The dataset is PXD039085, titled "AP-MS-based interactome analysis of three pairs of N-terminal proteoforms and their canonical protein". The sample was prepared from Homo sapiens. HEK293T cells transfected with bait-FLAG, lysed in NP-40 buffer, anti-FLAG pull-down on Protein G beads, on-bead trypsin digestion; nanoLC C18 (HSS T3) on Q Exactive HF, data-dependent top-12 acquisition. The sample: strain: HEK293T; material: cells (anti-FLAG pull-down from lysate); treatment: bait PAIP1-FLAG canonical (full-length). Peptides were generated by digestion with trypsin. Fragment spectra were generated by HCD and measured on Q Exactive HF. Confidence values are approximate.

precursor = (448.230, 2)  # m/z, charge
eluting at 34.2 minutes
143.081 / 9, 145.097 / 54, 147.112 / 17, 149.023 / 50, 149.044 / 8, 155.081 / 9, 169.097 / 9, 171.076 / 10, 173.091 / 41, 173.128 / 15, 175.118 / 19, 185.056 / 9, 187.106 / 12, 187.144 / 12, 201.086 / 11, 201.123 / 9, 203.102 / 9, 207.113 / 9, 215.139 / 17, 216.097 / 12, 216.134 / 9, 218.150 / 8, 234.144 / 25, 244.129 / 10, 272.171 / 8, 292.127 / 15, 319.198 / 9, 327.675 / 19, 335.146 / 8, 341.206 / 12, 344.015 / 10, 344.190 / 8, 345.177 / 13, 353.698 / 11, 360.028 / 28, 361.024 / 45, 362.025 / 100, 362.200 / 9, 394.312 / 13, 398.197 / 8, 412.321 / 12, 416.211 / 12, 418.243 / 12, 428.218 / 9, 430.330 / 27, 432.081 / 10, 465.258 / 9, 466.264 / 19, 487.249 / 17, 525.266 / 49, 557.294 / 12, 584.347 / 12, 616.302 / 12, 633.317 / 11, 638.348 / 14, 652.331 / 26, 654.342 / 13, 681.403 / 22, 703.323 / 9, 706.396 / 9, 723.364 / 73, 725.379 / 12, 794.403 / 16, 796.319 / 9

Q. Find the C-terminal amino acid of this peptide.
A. Lysine, i.e. K.

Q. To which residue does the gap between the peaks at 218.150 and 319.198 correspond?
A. A residue mass of 101.048, that of threonine (T), matches the observed gap of 101.048.

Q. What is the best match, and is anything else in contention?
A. TAAADFTAK
Probability: 99%

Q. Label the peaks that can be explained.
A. 147.112 y1 | 218.150 y2 | 319.198 y3 | 466.264 y4 | 652.331 y6 | 723.364 y7 | 794.403 y8 | 173.091 b2 | 244.129 b3 | 201.123 y2-NH3 | 155.081 b2-H2O | 145.097 a2 | 216.134 a3

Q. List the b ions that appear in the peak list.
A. b2 and b3.

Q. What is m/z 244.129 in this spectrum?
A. The peak at m/z 244.129 is assigned to b3, which represents the first 3 residues (TAA), charge 1+.